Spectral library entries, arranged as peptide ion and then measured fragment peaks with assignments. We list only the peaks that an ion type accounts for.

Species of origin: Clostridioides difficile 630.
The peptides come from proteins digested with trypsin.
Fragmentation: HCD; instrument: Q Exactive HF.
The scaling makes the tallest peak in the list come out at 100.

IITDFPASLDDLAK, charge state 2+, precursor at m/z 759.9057
120.08 28 immonium F
129.10 6 y(1)-H2O
141.10 2 int. PA-CO
147.11 3 y(1)
169.10 2 int. PA
187.14 2 int. IT-CO
189.09 2 int. TD-CO
199.18 93 a(2)
201.12 2 y(2)-NH3
215.14 7 int. IT
217.08 16 int. TD
218.15 4 y(2)
227.18 43 b(2)
235.11 2 int. DF-CO
238.12 2 int. PAS-H2O
256.13 5 int. PAS
263.10 2 int. DF
312.16 5 int. ITD-H2O
328.22 6 b(3)
330.17 9 int. ITD
331.23 6 y(3)
344.15 2 int. LDD
346.14 2 int. TDF-H2O
364.15 20 int. TDF
369.21 2 int. PASL
425.24 2 b(4)-H2O
443.25 9 b(4)
446.26 11 y(4)
465.25 12 y(9)²⁺
477.24 11 int. ITDF
484.24 9 int. PASLD
538.79 2 y(10)²⁺
561.29 10 y(5)
572.31 2 b(5)-H2O
599.27 17 int. PASLDD
674.38 8 y(6)
832.44 15 y(8)
911.48 6 y(9)-H2O
929.49 100 y(9)
1076.56 25 y(10)
1191.60 12 y(11)
1292.64 39 y(12)
Estimated probability: 99%

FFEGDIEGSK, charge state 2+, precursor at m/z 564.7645
120.08 100 immonium F
129.10 5 y(1)-H2O
147.11 3 y(1)
234.15 2 y(2)
249.12 3 int. FE-CO
267.15 37 y(5)²⁺
277.12 3 int. FE
284.09 2 int. EGD-H2O
291.17 13 y(3)
295.15 7 b(2)
302.10 3 int. EGD
402.20 4 y(4)-H2O
420.21 8 y(4)
533.29 8 y(5)
648.32 2 y(6)
705.34 17 y(7)
816.37 8 y(8)-H2O
834.39 30 y(8)
981.45 9 y(9)
Estimated probability: 99%

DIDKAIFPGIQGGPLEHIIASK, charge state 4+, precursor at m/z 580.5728
101.07 13 immonium Q
110.07 13 immonium H
120.08 100 immonium F
127.09 8 int. PG-CO
129.10 61 y(1)-H2O
130.09 14 y(1)-NH3
147.11 33 y(1)
155.08 50 int. PG
201.12 51 a(2)
234.14 47 y(2)
268.16 11 int. PGI
305.18 48 y(3)
418.27 36 y(4)
460.29 10 int. KAIF
506.29 12 y(15)³⁺
525.27 13 b(5)-H2O
531.35 13 y(5)
543.28 46 b(5)
561.32 39 y(11)²⁺
616.34 36 y(12)-H2O²⁺
616.84 92 y(12)-NH3²⁺
656.36 45 b(6)
668.41 18 y(6)
797.45 32 y(7)
803.43 52 b(7)
910.54 11 y(8)
957.49 62 b(9)
1007.58 14 y(9)
1121.63 19 y(11)
Estimated probability: 99%

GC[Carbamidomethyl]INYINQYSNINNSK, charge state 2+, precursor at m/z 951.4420
129.10 16 y(1)-H2O
136.08 12 immonium Y
147.11 10 y(1)
218.06 100 b(2)
234.15 12 y(2)
331.15 10 b(3)
348.19 12 y(3)
391.20 20 int. INY
462.23 49 y(4)
776.39 62 y(7)
939.45 52 y(8)
1067.52 17 y(9)
1181.55 72 y(10)
1294.65 44 y(11)
1457.72 21 y(12)
Estimated probability: 99%